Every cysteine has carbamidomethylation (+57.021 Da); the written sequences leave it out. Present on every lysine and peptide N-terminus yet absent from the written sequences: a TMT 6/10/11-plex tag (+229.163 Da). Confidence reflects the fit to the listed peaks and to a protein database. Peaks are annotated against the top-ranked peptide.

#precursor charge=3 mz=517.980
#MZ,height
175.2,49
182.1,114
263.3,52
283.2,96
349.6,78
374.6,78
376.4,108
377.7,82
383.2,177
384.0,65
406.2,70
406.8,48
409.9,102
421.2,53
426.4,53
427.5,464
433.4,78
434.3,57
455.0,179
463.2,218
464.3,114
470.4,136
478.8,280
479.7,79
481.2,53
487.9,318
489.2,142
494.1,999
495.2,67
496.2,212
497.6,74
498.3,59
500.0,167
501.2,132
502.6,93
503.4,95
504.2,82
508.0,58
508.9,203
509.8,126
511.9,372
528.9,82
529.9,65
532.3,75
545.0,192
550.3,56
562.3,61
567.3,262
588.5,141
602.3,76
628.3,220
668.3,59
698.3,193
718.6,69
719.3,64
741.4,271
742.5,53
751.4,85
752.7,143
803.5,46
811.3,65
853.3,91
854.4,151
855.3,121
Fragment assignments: 175.2 y1 | 349.6 y6++ | 383.2 y3 | 384.0 y3 M+1 | 406.2 y7++ | 427.5 b6++ | 463.2 y8++ | 496.2 y4 | 511.9 parent-H2O+++ | 528.9 b8++ | 550.3 y5-NH3 | 567.3 y5 | 628.3 b4 | 698.3 y6 | 741.4 b5 | 742.5 b5 M+1 | 854.4 b6
What it could be:
  IDGILLMALAHR, probability 0.99
Modified residues: only the fixed ones
Theoretical neutral mass: 1550.9170 Da
Explained intensity: 34%
Bonds covered: 7 of 11
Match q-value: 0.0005
Source protein: Uncharacterized protein (PAPYR_695, A0ABQ8UU77)
Location: 232-243
Organism: Paratrimastix pyriformis
Stretches of unproven order: I1-I4, A10-H11

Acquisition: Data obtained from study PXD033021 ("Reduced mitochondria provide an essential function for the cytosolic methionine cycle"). Sample source (organism): Paratrimastix pyriformis. Experimental condition: material: cells; tmt channels: differential centrifugation subcellular fractions (LOPIT). Proteins were subjected to digestion with trypsin. Peptides were fragmented with CID and the spectra were recorded on Orbitrap Fusion. Expect fragment mass errors of up to 0.5 m/z.